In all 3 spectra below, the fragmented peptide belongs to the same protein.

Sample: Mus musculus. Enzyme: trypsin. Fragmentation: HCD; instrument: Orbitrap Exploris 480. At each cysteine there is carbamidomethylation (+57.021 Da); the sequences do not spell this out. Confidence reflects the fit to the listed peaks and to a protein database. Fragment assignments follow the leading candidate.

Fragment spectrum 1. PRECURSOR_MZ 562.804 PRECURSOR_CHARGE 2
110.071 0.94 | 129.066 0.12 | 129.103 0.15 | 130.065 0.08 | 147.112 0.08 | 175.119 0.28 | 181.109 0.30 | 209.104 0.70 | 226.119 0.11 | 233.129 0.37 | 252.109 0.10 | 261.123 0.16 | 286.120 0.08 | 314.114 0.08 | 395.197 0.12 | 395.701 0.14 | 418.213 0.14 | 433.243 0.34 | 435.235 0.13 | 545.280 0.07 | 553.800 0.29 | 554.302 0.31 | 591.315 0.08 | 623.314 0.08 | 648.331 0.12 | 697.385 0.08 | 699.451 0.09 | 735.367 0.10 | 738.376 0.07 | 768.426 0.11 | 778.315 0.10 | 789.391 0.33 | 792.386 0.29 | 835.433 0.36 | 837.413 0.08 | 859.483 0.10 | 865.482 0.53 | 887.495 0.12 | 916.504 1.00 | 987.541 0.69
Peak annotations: immonium H at 110.071, int AG at 129.066, y1 at 175.119, a2 at 181.109, b2 at 209.104, prec-H2O++ at 553.800, prec-H2O++ M+1 at 554.302, y6 at 699.451, y7 at 859.483, y8 at 916.504, y9 at 987.541
Putative IDs:
#1 HAGCGQLLLR, probability 99%

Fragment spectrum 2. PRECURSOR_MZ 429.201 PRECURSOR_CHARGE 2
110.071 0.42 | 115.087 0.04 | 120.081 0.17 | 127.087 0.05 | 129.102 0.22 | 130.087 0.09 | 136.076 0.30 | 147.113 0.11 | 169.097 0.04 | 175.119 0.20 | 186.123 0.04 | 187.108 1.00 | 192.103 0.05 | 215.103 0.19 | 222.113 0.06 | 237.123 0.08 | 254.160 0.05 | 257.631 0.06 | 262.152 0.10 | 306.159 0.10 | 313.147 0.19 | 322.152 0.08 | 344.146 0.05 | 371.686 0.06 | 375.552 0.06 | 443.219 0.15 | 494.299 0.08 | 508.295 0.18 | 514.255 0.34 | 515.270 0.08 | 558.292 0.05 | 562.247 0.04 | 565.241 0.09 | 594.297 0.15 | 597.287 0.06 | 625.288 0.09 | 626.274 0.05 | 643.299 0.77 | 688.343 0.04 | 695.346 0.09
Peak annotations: immonium H at 110.071, y1 at 175.119, a2 at 187.108, b2 at 215.103, y4++ at 257.631, y2 at 306.159, y5-H2O++ at 313.147, y5++ at 322.152, b3 at 344.146, y6++ at 371.686, y3 at 443.219, y4 at 514.255, y5-H2O at 625.288, y5-NH3 at 626.274, y5 at 643.299
Putative IDs:
#1 DVEAHMR, probability 99%

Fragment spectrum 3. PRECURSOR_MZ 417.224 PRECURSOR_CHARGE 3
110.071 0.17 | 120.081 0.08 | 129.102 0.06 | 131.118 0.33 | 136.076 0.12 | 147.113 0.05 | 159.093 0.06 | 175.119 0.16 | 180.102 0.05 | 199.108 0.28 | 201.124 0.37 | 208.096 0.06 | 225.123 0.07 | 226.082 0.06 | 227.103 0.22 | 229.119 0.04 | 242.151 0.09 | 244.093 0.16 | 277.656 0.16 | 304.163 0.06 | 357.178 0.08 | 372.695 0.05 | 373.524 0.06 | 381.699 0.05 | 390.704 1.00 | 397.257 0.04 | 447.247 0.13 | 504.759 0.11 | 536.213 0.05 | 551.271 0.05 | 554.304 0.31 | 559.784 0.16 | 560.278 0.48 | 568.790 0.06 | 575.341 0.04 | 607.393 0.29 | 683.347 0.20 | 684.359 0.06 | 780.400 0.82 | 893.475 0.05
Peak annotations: immonium H at 110.071, y1 at 175.119, int PE-CO at 199.108, int DL-CO at 201.124, b2-NH3 at 225.123, int PE at 227.103, int DL at 229.119, b2 at 242.151, int QD at 244.093, y4++ at 277.656, y2 at 304.163, b3 at 357.178, y6-H2O++ at 381.699, y6++ at 390.704, y7++ at 447.247, y8++ at 504.759, y4 at 554.304, y9-H2O++ at 559.784, y9-NH3++ at 560.278, y9++ at 568.790, y5 at 683.347, y6 at 780.400
Putative IDs:
#1 LQDLPEHLER, probability 99%

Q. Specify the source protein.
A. E3 ubiquitin-protein ligase PDZRN3 (Pdzrn3, Q69ZS0).

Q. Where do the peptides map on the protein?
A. LQDLPEHLER (95-104), HAGCGQLLLR (114-123), DVEAHMR (125-131).

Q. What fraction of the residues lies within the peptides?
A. 27 of 1063 residues; coverage 3%.